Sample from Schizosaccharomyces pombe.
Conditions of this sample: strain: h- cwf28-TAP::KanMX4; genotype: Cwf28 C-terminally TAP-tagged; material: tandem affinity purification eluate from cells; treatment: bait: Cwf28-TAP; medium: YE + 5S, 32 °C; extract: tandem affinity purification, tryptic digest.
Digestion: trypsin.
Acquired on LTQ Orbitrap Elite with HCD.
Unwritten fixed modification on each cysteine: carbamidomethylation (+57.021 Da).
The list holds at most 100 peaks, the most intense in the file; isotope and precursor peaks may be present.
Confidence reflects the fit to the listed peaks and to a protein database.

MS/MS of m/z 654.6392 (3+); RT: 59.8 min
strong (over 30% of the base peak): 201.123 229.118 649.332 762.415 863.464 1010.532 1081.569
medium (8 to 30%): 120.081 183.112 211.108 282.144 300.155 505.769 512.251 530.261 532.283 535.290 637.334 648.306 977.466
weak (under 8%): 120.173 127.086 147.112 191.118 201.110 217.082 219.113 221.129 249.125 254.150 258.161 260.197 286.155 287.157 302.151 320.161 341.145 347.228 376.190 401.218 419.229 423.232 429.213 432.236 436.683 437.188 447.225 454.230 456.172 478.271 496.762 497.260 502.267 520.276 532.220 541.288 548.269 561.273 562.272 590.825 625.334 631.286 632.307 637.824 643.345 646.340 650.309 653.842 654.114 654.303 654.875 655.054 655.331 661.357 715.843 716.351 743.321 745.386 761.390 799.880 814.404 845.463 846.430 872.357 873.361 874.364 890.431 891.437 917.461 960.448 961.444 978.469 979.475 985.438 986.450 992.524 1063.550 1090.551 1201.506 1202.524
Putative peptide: VWMDPNEISEISNANSR
Probability: 0.90
Matched intensity: 14%
Matched peaks:
* 376.190 = y3
* 447.225 = y4
* 561.273 = y5
* 648.306 = y6
* 761.390 = y7
* 890.431 = y8
* 977.466 = y9
* 1090.551 = y10
* 715.843 = y13 2+
* 286.155 = b2
* 532.220 = b4
* 743.321 = b6
* 872.357 = b7
* 985.438 = b8
* 1201.506 = b10
* 429.213 = y4-H2O
* 631.286 = y6-NH3
* 960.448 = y9-NH3
* 258.161 = a2
* 287.157 = b2 M+1
* 562.272 = y5 M+1
* 716.351 = y13 2+ M+1
* 873.361 = b7 M+1
* 874.364 = b7 M+2
* 891.437 = y8 M+1
* 961.444 = y9-NH3 M+1
* 978.469 = y9 M+1
* 979.475 = y9 M+2
* 986.450 = b8 M+1
Another precursor seems to contribute: EVAFTINGMSLK (2+), giving y1 147.112, b2 229.118, y2 260.197, b3 300.155, y3 347.228, y4 478.271, y5 535.290, b5 548.269, y6 649.332, b6 661.357, y7 762.415, y8 863.464, y9 1010.532, y10 1081.569